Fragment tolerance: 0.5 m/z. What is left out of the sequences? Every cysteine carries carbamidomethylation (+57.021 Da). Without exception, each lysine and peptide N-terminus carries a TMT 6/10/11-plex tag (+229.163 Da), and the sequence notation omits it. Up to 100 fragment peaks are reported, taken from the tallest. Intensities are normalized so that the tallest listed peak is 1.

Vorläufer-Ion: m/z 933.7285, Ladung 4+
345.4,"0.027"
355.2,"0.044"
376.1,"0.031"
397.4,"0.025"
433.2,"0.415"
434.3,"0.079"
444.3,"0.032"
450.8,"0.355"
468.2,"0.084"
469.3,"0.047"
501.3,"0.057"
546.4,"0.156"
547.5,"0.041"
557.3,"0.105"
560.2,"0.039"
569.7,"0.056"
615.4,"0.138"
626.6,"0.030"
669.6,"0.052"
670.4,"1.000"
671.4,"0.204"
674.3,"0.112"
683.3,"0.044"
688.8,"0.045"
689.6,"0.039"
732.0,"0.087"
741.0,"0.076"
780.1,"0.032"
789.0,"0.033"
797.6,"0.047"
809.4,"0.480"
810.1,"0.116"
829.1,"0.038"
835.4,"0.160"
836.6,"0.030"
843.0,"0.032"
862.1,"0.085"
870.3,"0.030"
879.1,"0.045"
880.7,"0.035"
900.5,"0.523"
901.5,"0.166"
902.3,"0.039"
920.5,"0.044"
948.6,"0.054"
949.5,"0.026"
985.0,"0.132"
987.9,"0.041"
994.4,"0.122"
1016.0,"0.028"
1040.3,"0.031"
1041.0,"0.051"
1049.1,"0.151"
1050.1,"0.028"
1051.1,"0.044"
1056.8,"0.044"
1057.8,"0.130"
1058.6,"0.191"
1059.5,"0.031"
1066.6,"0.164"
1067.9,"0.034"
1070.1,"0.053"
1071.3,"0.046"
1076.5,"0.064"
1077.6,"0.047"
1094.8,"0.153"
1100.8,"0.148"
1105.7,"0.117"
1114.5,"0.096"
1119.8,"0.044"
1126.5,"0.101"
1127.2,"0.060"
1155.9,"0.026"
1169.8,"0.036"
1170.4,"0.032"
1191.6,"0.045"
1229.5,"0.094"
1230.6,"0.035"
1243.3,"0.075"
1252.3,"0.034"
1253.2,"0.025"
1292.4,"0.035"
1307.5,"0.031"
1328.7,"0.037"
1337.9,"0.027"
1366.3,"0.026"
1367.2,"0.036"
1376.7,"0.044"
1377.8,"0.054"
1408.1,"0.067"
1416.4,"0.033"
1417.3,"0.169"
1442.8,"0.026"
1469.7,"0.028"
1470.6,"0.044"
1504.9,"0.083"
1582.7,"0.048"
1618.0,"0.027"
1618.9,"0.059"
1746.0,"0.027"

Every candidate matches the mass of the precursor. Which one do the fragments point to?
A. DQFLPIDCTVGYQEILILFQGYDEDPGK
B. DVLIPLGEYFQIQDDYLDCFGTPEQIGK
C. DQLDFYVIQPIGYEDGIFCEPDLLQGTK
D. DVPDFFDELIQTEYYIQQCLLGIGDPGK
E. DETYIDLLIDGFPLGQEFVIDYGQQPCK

DVLIPLGEYFQIQDDYLDCFGTPEQIGK, choice B. b and y ions matched to peaks: 6 for A, 27 for B, 10 for C, 5 for D and 6 for E.

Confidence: very high
Annotated peaks:
  376.1 y1
  433.2 y2
  434.3 y2+i
  444.3 b2
  450.8 y6²⁺
  501.3 y7²⁺
  546.4 y3
  547.5 y3+i
  557.3 b3
  615.4 b9²⁺
  670.4 b4
  671.4 b4+i
  674.3 y4
  683.3 y10²⁺
  809.4 b12²⁺
  900.5 y6
  901.5 y6+i
  985.0 y15-H2O²⁺
  994.4 y15²⁺
  1049.1 y16-H2O²⁺
  1057.8 y16²⁺
  1058.6 y8
  1059.5 y8+i
  1066.6 b8
  1070.1 b16²⁺
  1105.7 y17-H2O²⁺
  1114.5 y17²⁺
  1126.5 b17²⁺
  1229.5 b9
  1230.6 b9+i
  1366.3 b21²⁺
  1376.7 b10
  1504.9 b11
  1618.0 b12
  1746.0 b13